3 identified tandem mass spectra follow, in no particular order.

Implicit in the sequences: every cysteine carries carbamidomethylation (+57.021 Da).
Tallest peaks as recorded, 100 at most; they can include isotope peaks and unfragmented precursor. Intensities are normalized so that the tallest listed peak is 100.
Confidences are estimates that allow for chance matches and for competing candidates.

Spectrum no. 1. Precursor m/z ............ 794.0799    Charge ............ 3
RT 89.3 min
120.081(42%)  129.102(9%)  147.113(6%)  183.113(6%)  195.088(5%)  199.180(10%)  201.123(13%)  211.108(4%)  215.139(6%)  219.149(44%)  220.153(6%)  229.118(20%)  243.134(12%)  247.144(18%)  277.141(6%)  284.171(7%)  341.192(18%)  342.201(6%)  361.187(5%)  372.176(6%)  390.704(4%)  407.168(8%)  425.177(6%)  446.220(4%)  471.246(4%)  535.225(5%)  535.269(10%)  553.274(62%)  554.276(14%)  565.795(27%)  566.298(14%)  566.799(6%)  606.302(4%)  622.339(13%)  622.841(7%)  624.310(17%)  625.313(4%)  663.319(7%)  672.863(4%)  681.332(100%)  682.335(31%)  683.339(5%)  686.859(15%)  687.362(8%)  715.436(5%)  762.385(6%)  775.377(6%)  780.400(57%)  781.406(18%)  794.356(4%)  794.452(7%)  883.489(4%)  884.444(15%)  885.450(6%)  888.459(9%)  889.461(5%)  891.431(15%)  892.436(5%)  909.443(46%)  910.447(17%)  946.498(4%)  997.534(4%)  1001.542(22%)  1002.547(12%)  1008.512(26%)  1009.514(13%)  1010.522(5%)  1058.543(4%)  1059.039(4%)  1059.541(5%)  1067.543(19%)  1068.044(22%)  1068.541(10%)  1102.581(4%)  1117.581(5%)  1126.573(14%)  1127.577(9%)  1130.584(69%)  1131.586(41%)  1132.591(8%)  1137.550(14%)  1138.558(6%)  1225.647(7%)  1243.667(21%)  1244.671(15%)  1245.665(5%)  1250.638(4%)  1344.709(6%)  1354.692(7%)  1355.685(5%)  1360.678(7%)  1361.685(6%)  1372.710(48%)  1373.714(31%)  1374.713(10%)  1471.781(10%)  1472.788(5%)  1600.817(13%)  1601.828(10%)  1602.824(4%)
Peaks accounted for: 147.113 is y1 +K | 284.171 is y2 +H | 341.192 is y3 +G | 553.274 is y5 +PD | 277.141 is y5^2+ | 624.310 is y6 +A | 681.332 is y7 +G | 780.400 is y8 +V | 390.704 is y8^2+ | 909.443 is y9 +E | 1008.512 is y10 +V | 1137.550 is y11 +E | 1250.638 is y12 +I | 1067.543 is y19^2+ | 247.144 is b2 +FV | 361.187 is b3 +N | 775.377 is b6 +EER | 888.459 is b7 +L | 1001.542 is b8 +L | 1130.584 is b9 +E | 565.795 is b9^2+ | 1243.667 is b10 +I | 622.339 is b10^2+ | 1372.710 is b11 +E | 686.859 is b11^2+ | 1471.781 is b12 +V | 1600.817 is b13 +E | 129.102 is y1-18 | 606.302 is y6-18 | 663.319 is y7-18 | 762.385 is y8-18 | 891.431 is y9-18 | 446.220 is y9-18^2+ | 1058.543 is y19-18^2+ | 1225.647 is b10-18 | 1354.692 is b11-18 | 219.149 is a2 | 1344.709 is a11 | 195.088 is internal GH | 201.123 is internal EV-28 | 211.108 is internal EV-18 | 215.139 is internal LE-28 | 229.118 is internal EV | 243.134 is internal LE | 342.201 is internal IEV | 372.176 is internal EIE | 407.168 is internal PDGH | 471.246 is internal EIEV | 120.081 is F immonium | 220.153 is a2 isotope | 554.276 is y5 isotope | 566.298 is b9^2+ isotope | 566.799 is b9^2+ 2nd isotope | 622.841 is b10^2+ isotope | 625.313 is y6 isotope | 682.335 is y7 isotope | 683.339 is y7 2nd isotope | 687.362 is b11^2+ isotope | 781.406 is y8 isotope | 889.461 is b7 isotope | 892.436 is y9-18 isotope | 910.447 is y9 isotope | 1002.547 is b8 isotope | 1009.514 is y10 isotope | 1010.522 is y10 2nd isotope | 1059.039 is y19-18^2+ isotope | 1059.541 is y19-18^2+ 2nd isotope | 1068.044 is y19^2+ isotope | 1068.541 is y19^2+ 2nd isotope | 1131.586 is b9 isotope | 1132.591 is b9 2nd isotope | 1138.558 is y11 isotope | 1244.671 is b10 isotope | 1245.665 is b10 2nd isotope | 1355.685 is b11-18 isotope | 1373.714 is b11 isotope | 1374.713 is b11 2nd isotope | 1472.788 is b12 isotope | 1601.828 is b13 isotope | 1602.824 is b13 2nd isotope
Leading candidate: FVNEERLLEIEVEVGAPDGHK
Assignment confidence: firm
Other possibilities: none close
PTMs: none
Calculated monoisotopic mass: 2379.2070 Da
Mass error: +4.5 ppm

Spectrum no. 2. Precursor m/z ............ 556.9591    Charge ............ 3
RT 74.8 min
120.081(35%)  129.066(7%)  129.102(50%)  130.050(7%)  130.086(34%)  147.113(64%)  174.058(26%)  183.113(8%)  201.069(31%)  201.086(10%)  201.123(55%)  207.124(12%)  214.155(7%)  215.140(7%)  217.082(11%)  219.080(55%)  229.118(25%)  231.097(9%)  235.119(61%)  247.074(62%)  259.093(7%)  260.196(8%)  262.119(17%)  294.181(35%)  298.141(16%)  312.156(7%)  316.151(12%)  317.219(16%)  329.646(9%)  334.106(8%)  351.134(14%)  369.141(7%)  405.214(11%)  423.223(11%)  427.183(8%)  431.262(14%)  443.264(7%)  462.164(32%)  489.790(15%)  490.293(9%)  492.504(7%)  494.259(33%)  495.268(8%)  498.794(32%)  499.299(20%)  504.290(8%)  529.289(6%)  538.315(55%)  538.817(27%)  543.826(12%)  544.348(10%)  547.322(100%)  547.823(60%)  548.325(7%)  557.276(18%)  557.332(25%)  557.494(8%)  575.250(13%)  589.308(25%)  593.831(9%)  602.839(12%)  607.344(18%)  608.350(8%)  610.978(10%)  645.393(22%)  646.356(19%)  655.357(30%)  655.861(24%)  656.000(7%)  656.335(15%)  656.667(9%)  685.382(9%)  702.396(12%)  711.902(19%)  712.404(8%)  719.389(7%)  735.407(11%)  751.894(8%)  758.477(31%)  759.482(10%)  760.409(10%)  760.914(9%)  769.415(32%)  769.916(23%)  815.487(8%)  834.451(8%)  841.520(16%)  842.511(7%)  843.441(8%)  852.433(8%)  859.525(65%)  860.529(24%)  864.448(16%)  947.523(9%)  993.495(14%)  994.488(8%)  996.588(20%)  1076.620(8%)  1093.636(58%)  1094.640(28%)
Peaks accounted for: 147.113 is y1 +K | 260.196 is y2 +L | 317.219 is y3 +G | 431.262 is y4 +N | 544.348 is y5 +I | 645.393 is y6 +T | 758.477 is y7 +L | 859.525 is y8 +T | 996.588 is y9 +H | 498.794 is y9^2+ | 1093.636 is y10 +P | 547.322 is y10^2+ | 655.357 is y12^2+ +SE | 711.902 is y13^2+ +I | 769.415 is y14^2+ +D | 247.074 is b2 +MD | 129.102 is y1-18 | 130.086 is y1-17 | 841.520 is y8-18 | 489.790 is y9-18^2+ | 538.315 is y10-18^2+ | 602.839 is y11-18^2+ | 646.356 is y12-18^2+ | 760.409 is y14-18^2+ | 219.080 is a2 | 183.113 is internal IS-18 | 201.123 is internal IS | 207.124 is internal PH-28 | 215.140 is internal TL | 217.082 is internal SE | 229.118 is internal DI | 235.119 is internal PH | 298.141 is internal DIS-18 | 316.151 is internal DIS | 490.293 is y9-18^2+ isotope | 499.299 is y9^2+ isotope | 538.817 is y10-18^2+ isotope | 547.823 is y10^2+ isotope | 548.325 is y10^2+ 2nd isotope | 655.861 is y12^2+ isotope | 712.404 is y13^2+ isotope | 759.482 is y7 isotope | 760.914 is y14-18^2+ isotope | 769.916 is y14^2+ isotope | 860.529 is y8 isotope | 1094.640 is y10 isotope
Leading candidate: MDISEPHTLTINGLK
Assignment confidence: firm
Other possibilities: none close
PTMs: none
Calculated monoisotopic mass: 1667.8553 Da
Mass error: +0.1 ppm

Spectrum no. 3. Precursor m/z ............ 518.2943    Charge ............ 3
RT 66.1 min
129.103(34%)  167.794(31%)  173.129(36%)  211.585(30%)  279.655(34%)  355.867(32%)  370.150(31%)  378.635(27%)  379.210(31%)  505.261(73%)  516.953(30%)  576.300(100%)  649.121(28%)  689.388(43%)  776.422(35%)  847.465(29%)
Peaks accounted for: 505.261 is y4 | 576.300 is y5 +A | 689.388 is y6 +L | 776.422 is y7 +S | 847.465 is y8 +A | 379.210 is b3 +LQH | 129.103 is y1-18
Leading candidate: LQHLTIASLATQEK
Assignment confidence: good
Other possibilities: none close
PTMs: none
Calculated monoisotopic mass: 1551.8621 Da
Mass error: -0.6 ppm

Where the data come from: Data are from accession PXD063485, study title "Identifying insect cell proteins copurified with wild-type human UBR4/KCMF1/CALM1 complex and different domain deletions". The sample comes from Trichoplusia ni. Recorded for this sample: strain: High Five cells; material: purified recombinant human UBR4/KCMF1/CALM1 complex with copurified insect proteins; extract: HisTrap affinity and size-exclusion purification. The proteins had been digested by trypsin. Instrument used: Orbitrap Exploris 480. Fragmentation used: HCD.